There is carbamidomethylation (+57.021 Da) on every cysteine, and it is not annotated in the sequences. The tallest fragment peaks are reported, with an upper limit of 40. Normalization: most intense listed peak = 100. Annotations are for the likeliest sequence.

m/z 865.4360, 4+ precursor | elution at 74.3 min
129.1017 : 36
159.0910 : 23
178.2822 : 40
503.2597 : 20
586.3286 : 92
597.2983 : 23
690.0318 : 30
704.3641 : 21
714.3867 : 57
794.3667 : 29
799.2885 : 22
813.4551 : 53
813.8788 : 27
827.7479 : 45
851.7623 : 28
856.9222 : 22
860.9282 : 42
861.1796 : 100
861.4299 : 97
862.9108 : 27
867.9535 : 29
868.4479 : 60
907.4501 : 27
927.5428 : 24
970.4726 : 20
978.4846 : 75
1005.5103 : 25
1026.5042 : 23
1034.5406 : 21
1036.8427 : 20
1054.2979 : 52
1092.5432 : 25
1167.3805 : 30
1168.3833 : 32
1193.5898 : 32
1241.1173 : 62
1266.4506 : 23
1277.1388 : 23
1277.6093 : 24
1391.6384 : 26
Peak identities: y(7) at 868.45, y(8) +H at 1005.51, y(8) 2+ at 503.26, y(9) +S at 1092.54, y(10) +T at 1193.59, y(10) 2+ at 597.30, y(12) 2+ +TL at 704.36, y(15) 2+ +LVD at 867.95, y(18) 2+ +PHV at 1034.54, y(18) 3+ at 690.03, y(22) 2+ at 1241.12, y(22) 3+ at 827.75, b(7) at 794.37, b(8) +L at 907.45, b(9) +A at 978.48, b(13) at 1391.64, b(16) 2+ +PHV at 862.91, b(19) 2+ +LVD at 1026.50, y(1)-H2O at 129.10, prec-H2O 4+ at 860.93, prec-NH3 4+ at 861.18, immonium W at 159.09, prec-NH3 4+ isotope at 861.43
Peptide: KTGYSQELAPSDNPHVLVDTLTSHSFTLSWK (fairly high)
Modified residues: none
Formula: C155H236N40O50
Bonds covered: 10 of 30
Protein's organism: Homo sapiens
Observed mass: 3457.715 Da

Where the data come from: The sample comes from Homo sapiens. Conditions of this sample: strain: U2OS; material: cells; genotype: overexpression of TMEM55B-GFP; extract: GFP immunoprecipitation, gel bands. The protein sample was treated with trypsin for digestion. Fragmentation by HCD; spectra measured on Orbitrap Fusion Lumos.